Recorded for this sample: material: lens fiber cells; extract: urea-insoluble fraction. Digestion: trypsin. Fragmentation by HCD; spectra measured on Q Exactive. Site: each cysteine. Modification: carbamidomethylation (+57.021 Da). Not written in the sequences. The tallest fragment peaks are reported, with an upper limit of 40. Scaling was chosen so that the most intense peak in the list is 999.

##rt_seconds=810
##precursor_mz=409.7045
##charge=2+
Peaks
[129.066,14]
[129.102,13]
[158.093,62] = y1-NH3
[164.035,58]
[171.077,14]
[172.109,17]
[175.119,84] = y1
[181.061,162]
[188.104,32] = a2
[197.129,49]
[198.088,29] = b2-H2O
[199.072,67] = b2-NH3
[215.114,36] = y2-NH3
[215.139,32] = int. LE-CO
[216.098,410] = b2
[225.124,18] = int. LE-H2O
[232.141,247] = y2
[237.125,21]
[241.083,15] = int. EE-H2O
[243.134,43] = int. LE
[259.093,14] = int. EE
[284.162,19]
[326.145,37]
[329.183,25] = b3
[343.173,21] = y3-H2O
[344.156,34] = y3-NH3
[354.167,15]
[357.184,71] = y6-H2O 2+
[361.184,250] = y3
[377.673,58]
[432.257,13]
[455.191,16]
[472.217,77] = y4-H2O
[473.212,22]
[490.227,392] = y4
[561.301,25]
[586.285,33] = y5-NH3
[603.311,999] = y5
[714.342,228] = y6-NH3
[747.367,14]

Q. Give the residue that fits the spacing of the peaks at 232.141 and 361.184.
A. A residue mass of 129.043, that of glutamate (E), matches the observed gap of 129.043.

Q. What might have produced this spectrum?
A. SQLEEGR, probability 0.99

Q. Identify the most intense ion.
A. Peak m/z 603.311 -> y5: the last 5 residues (LEEGR), charge 1+.